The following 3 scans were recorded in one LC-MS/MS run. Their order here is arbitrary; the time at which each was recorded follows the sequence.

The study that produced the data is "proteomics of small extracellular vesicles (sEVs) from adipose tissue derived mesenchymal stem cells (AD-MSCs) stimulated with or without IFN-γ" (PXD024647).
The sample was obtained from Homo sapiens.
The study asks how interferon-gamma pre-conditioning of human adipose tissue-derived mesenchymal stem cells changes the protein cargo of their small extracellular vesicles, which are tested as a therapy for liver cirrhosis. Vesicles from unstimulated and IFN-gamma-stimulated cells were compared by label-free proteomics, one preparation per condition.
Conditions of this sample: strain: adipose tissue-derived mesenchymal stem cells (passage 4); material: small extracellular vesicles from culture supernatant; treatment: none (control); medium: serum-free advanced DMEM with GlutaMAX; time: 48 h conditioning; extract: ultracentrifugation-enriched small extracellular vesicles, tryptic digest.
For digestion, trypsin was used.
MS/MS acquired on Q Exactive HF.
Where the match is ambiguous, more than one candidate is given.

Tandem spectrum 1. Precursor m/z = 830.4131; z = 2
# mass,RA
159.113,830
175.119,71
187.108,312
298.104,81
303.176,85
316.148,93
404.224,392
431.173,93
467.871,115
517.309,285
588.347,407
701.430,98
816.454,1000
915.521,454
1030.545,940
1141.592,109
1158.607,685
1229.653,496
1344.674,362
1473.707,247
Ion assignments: y1 = 175.119; y2 = 303.176; y3 = 404.224; y4 = 517.309; y5 = 588.347; y6 = 701.430; y7 = 816.454; y8 = 915.521; y9 = 1030.545; y10 = 1158.607; y11 = 1229.653; y12 = 1344.674; y13 = 1473.707; b2 = 187.108; b3 = 316.148; b4 = 431.173; y10-NH3 = 1141.592; a2 = 159.113
Potential peptides:
1. SVEDAQDVS[Formyl]LALTQR 0.90
Elution time: 211.4 minutes

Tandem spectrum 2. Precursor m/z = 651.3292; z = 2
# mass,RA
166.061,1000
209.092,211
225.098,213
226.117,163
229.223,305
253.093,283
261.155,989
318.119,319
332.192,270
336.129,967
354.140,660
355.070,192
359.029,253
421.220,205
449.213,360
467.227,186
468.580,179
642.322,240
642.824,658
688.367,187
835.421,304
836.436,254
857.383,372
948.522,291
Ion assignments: y2 = 261.155; y3 = 332.192; y6 = 688.367; y7 = 835.421; y8 = 948.522; b1 = 166.061; b2 = 253.093; b3 = 354.140; b4 = 467.227; b7 = 857.383; b3-H2O = 336.129; b4-H2O = 449.213; a2 = 225.098; precursor-H2O(2+) = 642.322; precursor-NH3(2+) = 642.824
Potential peptides:
1. [Formyl]-HSTIFENLANK 0.90
Elution time: 186.4 minutes

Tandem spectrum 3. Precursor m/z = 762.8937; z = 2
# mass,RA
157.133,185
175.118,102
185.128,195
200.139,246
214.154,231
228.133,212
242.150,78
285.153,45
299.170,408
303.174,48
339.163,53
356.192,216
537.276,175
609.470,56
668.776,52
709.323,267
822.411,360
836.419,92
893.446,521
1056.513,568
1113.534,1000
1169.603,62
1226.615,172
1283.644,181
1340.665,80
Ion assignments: y1 = 175.118; y2 = 303.174; y4 = 537.276; y5 = 709.323; y6 = 822.411; y7 = 893.446; y8 = 1056.513; y9 = 1113.534; y10 = 1226.615; y11 = 1340.665; b2 = 185.128; b3 = 299.170; a2 = 157.133; internal-LN-CO = 200.139; internal-LN = 228.133; internal-NLG = 285.153
Potential peptides:
1. ALNLGYALD[Carbamidomethyl]YAQR 0.90
Elution time: 245.0 minutes